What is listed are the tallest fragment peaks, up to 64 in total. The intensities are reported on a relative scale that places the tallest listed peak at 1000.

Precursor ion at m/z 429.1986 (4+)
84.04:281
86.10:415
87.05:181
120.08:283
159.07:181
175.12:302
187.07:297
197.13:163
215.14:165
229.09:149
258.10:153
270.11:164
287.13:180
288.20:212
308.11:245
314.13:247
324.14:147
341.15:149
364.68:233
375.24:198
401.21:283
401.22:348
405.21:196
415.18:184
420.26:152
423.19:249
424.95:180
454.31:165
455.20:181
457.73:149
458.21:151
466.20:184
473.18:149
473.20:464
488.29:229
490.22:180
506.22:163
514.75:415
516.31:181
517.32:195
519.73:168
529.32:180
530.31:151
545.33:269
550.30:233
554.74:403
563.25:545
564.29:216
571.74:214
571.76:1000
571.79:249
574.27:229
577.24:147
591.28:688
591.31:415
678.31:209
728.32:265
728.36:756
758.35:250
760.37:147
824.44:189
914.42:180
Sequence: ADATNVNNWHWTER
Probability: 0.99
Other contenders: none close
Modifications: none
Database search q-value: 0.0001
Source protein: Activator of 90 kDa heat shock protein ATPase homolog 1 (AHSA1, O95433)
Protein positions: 17-30
Organism: Homo sapiens
Observed mass: 1712.765 Da
Order not shown by the fragments: A1-D2, T12-E13
Fragment annotation: 84.04 = imm. E-H2O | 159.07 = a2 | 175.12 = y1 | 187.07 = b2 | 229.09 = int NN | 258.10 = b3 | 287.13 = y2-NH3 | 341.15 = b4-H2O | 364.68 = y5(2+) | 405.21 = y3 | 473.20 = b5 | 506.22 = y7-NH3(2+) | 514.75 = y7(2+) | 563.25 = y8-NH3(2+) | 571.76 = y8(2+) | 574.27 = y4-NH3 | 591.28 = y4 | 678.31 = y10(2+) | 728.36 = y5 | 914.42 = y6

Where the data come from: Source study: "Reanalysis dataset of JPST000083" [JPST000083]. This sample is of Homo sapiens origin. Deep proteome profiling of a human induced pluripotent stem cell line by single-shot LC-MS/MS on a two-meter monolithic silica C18 capillary column without prefractionation. there are no experimental groups. Recorded for this sample: strain: 414C2 induced pluripotent stem cell line; material: cells. Proteolysis was carried out with trypsin. Mass spectrometer used: TripleTOF 5600.